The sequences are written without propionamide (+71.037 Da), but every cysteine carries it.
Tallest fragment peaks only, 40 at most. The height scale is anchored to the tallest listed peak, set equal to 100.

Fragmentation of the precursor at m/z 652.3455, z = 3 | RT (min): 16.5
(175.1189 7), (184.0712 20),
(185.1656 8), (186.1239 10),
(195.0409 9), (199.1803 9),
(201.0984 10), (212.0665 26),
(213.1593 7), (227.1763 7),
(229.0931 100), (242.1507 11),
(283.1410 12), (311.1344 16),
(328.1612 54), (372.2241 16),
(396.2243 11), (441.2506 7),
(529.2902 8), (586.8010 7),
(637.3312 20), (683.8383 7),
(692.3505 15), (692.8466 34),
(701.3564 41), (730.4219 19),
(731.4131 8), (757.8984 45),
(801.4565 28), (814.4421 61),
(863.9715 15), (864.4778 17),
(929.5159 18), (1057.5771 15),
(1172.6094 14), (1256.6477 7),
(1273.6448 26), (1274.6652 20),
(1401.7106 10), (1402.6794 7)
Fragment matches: y3 = 372.2241 | y6 = 730.4219 | y7 = 801.4565 | y8 = 929.5159 | y9 = 1057.5771 | y9²⁺ = 529.2902 | y10 = 1172.6094 | y10²⁺ = 586.8010 | y11 = 1273.6448 | y11²⁺ = 637.3312 | y12 = 1401.7106 | y12²⁺ = 701.3564 | y13²⁺ = 757.8984 | y14²⁺ = 814.4421 | y15²⁺ = 863.9715 | b2 = 229.0931 | b3 = 328.1612 | b4 = 441.2506 | y12-H2O²⁺ = 692.3505 | y12-NH3²⁺ = 692.8466 | b2-NH3 = 212.0665 | b3-NH3 = 311.1344 | a2 = 201.0984 | int. VL-CO = 185.1656 | int. LI-CO = 199.1803 | int. VL = 213.1593 | int. LI = 227.1763 | int. IQ = 242.1507 | y15²⁺+i = 864.4778
Top hit: NNVLIQTDQQATTRPQK [secure]
PTMs: none | Elemental formula: C81H139N27O29 | Calculated monoisotopic mass: 1954.0232 Da | Error: -4.4 ppm | Intensity explained: 85% | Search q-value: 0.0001

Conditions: The digestion used trypsin. The mass spectrometer used was Orbitrap Exploris 240, with HCD as the fragmentation method.